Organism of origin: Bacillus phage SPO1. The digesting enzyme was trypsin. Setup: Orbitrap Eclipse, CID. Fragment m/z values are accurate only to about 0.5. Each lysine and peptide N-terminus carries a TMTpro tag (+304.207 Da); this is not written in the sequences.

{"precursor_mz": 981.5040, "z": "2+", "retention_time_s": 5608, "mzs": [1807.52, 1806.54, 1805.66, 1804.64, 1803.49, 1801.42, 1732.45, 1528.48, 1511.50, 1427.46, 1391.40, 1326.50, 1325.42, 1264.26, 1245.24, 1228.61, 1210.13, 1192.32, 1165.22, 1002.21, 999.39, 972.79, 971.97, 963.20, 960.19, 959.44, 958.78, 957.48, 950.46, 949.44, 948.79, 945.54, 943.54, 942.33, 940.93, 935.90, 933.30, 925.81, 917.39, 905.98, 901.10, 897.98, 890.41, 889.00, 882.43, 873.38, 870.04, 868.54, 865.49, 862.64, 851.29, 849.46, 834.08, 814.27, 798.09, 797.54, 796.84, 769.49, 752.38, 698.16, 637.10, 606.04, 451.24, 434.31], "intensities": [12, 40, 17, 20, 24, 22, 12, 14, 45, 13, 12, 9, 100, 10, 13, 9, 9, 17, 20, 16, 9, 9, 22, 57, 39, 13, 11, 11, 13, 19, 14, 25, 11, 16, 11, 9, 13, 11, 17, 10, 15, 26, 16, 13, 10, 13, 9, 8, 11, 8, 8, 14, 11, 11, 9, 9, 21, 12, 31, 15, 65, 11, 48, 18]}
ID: ETYVYSYDADK
How sure: 99%
Could also be: none found
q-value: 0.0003
Neutral mass: 1960.993 Da
Order not shown by the fragments: S6-Y7, A9-D10
Peak labels: 434.31 b1 or y1-NH3, 451.24 y1, 637.10 y3, 698.16 b3, 752.38 y4, 942.33 b5-H2O, 960.19 b5, 1002.21 y6, 1165.22 y7, 1192.32 b7-H2O, 1264.26 y8, 1325.42 b8, 1326.50 b8 M+1, 1427.46 y9, 1511.50 b10, 1528.48 y10